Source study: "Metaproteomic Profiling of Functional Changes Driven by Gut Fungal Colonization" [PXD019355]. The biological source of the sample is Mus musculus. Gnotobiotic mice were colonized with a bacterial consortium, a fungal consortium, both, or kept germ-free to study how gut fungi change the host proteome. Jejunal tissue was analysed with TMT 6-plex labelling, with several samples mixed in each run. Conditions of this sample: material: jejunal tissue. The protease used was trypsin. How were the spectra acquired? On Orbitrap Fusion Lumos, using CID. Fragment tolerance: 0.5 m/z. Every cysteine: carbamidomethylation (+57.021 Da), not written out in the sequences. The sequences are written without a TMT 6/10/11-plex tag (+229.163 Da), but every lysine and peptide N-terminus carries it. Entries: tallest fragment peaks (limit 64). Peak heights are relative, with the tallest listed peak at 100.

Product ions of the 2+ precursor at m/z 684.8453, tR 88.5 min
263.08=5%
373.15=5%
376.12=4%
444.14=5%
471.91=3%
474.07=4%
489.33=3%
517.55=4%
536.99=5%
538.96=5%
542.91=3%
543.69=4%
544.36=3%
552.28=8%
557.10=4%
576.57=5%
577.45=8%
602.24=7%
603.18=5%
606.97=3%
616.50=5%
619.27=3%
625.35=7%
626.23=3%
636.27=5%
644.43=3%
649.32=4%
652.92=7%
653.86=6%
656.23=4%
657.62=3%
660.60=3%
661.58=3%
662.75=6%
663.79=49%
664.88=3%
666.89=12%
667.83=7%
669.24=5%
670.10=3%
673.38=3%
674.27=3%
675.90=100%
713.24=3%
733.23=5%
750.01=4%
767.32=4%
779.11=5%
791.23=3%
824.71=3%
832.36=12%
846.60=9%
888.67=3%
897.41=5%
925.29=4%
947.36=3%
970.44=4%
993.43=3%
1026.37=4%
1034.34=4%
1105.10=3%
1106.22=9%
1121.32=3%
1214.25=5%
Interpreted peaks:
ion	m/z
parent-H2O++	675.90
b5	832.36
a2	444.14
y8	897.41
y5	536.99
y6	636.27
b7	1034.34
b6	947.36
y9-NH3	993.43
b3	619.27
Call: EIFNVDSSQT
Estimated confidence: very high
Mods: only the fixed ones
Calculated mass: 1367.6772 Da
Matched intensity: 33%
Bond coverage: 6 of 9
Protein: Unconventional myosin-VIIb (Myo7b, Q99MZ6)
Peptide ends: one end was not made by the enzyme